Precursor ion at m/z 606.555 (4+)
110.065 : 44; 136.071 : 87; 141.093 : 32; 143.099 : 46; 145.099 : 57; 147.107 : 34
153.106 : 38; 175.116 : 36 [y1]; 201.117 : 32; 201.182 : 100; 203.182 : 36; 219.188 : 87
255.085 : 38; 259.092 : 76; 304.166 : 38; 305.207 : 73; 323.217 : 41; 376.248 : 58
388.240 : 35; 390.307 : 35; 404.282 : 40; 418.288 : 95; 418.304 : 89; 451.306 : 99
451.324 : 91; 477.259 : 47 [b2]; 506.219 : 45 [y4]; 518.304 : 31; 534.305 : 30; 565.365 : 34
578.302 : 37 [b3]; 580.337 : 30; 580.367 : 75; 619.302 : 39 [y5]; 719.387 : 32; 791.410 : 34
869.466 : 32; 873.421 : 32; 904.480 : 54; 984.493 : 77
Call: (+304.21)-GDTFYIIHINPNDLDESR
P(correct): 90%
Modified residues: an iTRAQ 8-plex tag on the N-terminus
Calculated monoisotopic mass: 2422.2072 Da
Explained intensity: 10%
Measured neutral mass: 2422.191 Da
Residues whose order the peaks leave open: G1-D2, F4-D13, D15-S17

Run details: This one is from Arachis hypogaea. Sample details: run type: fraction series; material: shell; extract: high-pH reversed-phase peptide fraction; itraq channels: mixed treatment conditions. Proteolysis: trypsin. The mass spectrometer used for acquisition was TripleTOF 5600.